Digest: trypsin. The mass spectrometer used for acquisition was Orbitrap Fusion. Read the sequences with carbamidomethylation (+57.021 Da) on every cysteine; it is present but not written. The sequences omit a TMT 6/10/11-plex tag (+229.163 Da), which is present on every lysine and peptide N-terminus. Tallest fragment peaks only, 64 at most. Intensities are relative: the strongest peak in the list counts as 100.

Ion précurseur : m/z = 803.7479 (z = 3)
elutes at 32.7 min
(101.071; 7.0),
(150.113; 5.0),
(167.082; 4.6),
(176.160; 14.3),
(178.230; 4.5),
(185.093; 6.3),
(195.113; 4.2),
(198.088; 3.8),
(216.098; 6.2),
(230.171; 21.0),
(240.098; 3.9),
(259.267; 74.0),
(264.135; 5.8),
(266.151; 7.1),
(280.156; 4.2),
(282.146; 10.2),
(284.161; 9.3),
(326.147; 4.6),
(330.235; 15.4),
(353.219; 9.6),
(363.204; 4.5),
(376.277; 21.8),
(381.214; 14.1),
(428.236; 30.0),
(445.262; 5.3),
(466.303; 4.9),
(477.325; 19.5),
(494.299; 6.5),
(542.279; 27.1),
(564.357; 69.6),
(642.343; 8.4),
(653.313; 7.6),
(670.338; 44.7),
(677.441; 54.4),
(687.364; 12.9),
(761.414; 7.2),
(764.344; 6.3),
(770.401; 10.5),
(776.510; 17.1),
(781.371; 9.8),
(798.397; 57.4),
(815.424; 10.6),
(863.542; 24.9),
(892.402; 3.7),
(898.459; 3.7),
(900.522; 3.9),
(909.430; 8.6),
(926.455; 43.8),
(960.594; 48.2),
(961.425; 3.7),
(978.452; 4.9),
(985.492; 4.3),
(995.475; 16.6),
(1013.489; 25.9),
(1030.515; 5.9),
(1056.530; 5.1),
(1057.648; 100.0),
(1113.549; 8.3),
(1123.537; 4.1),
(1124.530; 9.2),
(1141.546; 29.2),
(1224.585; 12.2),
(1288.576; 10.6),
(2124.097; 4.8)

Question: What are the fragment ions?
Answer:
mz,ion
101.071,Imm-Q
230.171,cleaved tag
264.135,int(PPS-H2O)
266.151,int(PSV-H2O)
282.146,int(PPS)
284.161,int(PSV)
376.277,y1
381.214,int(PPSV)
428.236,b2-CH4SO
477.325,y2
494.299,int(PPSVI)
542.279,b3-CH4SO
564.357,y3
670.338,b4-CH4SO
677.441,y4
776.510,y5
798.397,b5-CH4SO
863.542,y6
926.455,b6-CH4SO
960.594,y7
1013.489,b7-CH4SO
1057.648,y8
1141.546,b8-CH4SO
1288.576,b9-CH4SO

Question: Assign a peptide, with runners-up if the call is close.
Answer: M(ox)DNQQQSQM(ox)PPSVISTK
Match probability: 90%
Next best: none in contention

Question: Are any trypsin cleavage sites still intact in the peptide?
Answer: The peptide contains none.

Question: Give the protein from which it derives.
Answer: Uncharacterized protein YuzM (yuzM, C0H3R1), residues 1 to 17.